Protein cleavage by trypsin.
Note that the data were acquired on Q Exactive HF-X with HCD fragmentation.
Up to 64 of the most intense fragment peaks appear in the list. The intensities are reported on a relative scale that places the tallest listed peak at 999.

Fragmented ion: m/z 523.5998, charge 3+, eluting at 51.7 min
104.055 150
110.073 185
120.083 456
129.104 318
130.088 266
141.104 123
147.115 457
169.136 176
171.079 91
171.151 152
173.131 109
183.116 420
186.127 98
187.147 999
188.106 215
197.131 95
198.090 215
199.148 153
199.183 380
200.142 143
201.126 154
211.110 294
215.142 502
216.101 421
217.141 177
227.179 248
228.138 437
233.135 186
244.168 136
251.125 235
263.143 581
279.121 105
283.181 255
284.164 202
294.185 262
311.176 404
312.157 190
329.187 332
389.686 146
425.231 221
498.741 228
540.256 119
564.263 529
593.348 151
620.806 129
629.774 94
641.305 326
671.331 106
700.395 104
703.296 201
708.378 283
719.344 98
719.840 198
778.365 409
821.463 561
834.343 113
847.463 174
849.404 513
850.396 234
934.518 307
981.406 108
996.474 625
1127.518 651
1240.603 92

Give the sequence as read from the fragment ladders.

With m/z 523.5998 and charge 3+, the precursor has a neutral mass of 1567.778 Da.

y series, C-terminal end first, starting from the mass of water plus a proton (19.018):
y1 147.115: +128.097 = K
y2 294.185: +147.070 = F
y3 425.231: +131.046 = M
y4 540.256: +115.025 = D
y5 641.305: +101.049 = T
y6 778.365: +137.060 = H
y7 849.404: +71.039 = A
y8 996.474: +147.070 = F
y9 1127.518: +131.044 = M
y10 1240.603: +113.085 = L/I
Last y -> MH+ (whole peptide): 328.18 = a stretch that the mass alone does not identify

b ladder as read from the N-terminus, with a proton (1.007) as the base:
b2 228.138: +227.131 = a gap that may be A + R, or L/I + N, or Q + V (this step gives no order)
b3 329.187: +101.049 = T

So far the sequence reads (227.131 Da)TLMFAHTDMFK, with masses in place of the unread parts. I and L are not distinguished.

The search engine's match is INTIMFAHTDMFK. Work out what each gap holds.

IN weighs 227.127, for the gap of 227.131.
Whole peptide: calculated 1567.753 Da, measured 1567.778.

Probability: 99%
Ions assigned:
* 104.055 = M immonium
* 110.073 = H immonium
* 120.083 = F immonium
* 129.104 = y1-H2O+
* 130.088 = y1-NH3+
* 147.115 = y1+
* 187.147 = internal TI-CO
* 188.106 = internal NT-CO
* 197.131 = internal TI-H2O
* 198.090 = internal NT-H2O
* 200.142 = a2+
* 211.110 = b2-NH3+
* 215.142 = internal TI
* 216.101 = internal NT
* 228.138 = b2+
* 251.125 = internal MF-CO
* 279.121 = internal MF
* 294.185 = y2+
* 311.176 = b3-H2O+
* 312.157 = b3-NH3+
* 329.187 = b3+
* 389.686 = y6++
* 425.231 = y3+
* 498.741 = y8++
* 540.256 = y4+
* 564.263 = y9++
* 620.806 = y10++
* 641.305 = y5+
* 671.331 = y11++
* 719.344 = y12-H2O++
* 719.840 = y12-NH3++
* 778.365 = y6+
* 849.404 = y7+
* 996.474 = y8+
* 1127.518 = y9+
* 1240.603 = y10+